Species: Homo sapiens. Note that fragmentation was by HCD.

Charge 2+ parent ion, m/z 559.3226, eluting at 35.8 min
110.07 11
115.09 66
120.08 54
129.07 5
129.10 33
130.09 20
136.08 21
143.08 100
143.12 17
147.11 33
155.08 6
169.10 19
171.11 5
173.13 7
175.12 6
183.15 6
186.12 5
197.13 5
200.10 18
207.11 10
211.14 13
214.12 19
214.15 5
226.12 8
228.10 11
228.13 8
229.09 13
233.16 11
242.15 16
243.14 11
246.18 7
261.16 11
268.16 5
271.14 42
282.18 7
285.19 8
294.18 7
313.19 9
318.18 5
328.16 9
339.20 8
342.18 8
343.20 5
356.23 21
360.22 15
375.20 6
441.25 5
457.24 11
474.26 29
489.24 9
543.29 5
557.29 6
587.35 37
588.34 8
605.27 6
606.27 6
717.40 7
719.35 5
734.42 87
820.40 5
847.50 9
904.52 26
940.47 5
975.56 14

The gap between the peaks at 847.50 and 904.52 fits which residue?
A residue mass of 57.02, that of glycine (G), matches the observed gap of 57.02.

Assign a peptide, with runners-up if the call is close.
#1 AAAGIFLNNVK (confident, 99%)

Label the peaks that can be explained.
115.09 → a2
120.08 → imm. F
129.07 → int(AG)
129.10 → y1-H2O
130.09 → y1-NH3
143.08 → b2
143.12 → int(GI-CO)
147.11 → y1
171.11 → int(GI)
186.12 → a3
200.10 → int(AAG)
214.12 → b3
228.13 → int(LN)
229.09 → int(NN)
233.16 → int(IF-CO)
242.15 → int(AGI)
243.14 → a4
246.18 → y2
261.16 → int(IF)
271.14 → b4
294.18 → y5^2
313.19 → int(AAGI)
318.18 → int(GIF)
328.16 → int(NNV)
342.18 → int(LNN)
343.20 → y3-NH3
360.22 → y3
375.20 → int(FLN)
457.24 → y4-NH3
474.26 → y4
489.24 → int(FLNN)
587.35 → y5
717.40 → y6-NH3
734.42 → y6
847.50 → y7
904.52 → y8
975.56 → y9